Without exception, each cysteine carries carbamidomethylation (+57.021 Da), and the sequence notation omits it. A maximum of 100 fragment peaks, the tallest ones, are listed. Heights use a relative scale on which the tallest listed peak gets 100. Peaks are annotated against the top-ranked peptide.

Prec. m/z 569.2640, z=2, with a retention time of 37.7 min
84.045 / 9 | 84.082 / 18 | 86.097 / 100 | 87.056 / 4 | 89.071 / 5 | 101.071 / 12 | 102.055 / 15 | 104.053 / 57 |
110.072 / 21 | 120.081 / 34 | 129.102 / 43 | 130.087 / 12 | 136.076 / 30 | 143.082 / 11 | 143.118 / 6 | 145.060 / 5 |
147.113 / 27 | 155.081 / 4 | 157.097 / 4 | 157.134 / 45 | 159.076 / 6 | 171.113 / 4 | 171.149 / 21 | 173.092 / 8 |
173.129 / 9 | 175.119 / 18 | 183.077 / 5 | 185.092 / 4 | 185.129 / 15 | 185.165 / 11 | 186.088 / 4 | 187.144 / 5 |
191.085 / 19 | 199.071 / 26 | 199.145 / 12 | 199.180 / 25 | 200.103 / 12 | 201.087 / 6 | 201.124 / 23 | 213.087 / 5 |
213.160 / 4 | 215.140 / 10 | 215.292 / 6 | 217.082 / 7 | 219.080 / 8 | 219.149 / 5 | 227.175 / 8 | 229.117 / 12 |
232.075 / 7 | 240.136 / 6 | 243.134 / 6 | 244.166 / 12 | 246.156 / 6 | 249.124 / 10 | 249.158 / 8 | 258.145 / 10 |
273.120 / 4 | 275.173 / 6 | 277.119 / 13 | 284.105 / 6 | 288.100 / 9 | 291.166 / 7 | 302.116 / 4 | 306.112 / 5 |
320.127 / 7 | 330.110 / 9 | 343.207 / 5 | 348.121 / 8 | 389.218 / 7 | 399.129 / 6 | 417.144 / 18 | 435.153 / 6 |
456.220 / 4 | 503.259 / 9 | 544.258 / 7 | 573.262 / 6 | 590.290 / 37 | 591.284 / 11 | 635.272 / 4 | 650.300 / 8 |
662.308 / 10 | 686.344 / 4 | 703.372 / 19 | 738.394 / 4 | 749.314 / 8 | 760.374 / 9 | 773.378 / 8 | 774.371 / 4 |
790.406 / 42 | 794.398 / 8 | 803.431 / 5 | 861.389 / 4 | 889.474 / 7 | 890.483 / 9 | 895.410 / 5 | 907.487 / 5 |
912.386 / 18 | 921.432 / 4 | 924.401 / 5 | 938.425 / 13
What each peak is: 86.097 imm. L/I, 104.053 imm. M, 129.102 y1-H2O+, 790.406 y7+, 590.290 y5+, 147.113 y1+, 199.071 b2-H2O+, 703.372 y6+, 84.082 imm. K-NH3, 417.144 b4-H2O+, 102.055 a1+, 101.071 imm. Q, 130.087 y1-NH3+, 258.145 y2-NH3+, 503.259 y4+, 84.045 imm. Q-NH3, 330.110 b3-H2O+, 288.100 SMS-H2O internal, 348.121 b3+, 773.378 y7-NH3+, 749.314 b7+, 389.218 y3+, 217.082 b2+, 320.127 a3+, 573.262 y5-NH3+, 435.153 b4+, 275.173 y2+, 306.112 SMS internal, 635.272 b6+, 87.056 imm. N, 686.344 y6-NH3+, 921.432 y8+
Best candidate: [Acetyl]-SSMSLSNNQK - 99%
Formula: C44H76N14O19S
Precursor mass error: +0.2 ppm
Intensity explained: 46%
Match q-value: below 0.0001
Source protein: WD repeat domain phosphoinositide-interacting protein 3 (Esi_0515_0001, D7G3N5)
Residues: 2-11
Taxon: Ectocarpus siliculosus

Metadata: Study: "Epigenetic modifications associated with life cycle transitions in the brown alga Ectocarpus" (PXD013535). The analysed material came from Ectocarpus siliculosus. Protease used: trypsin. MS/MS on Q Exactive HF-X, fragmentation by HCD.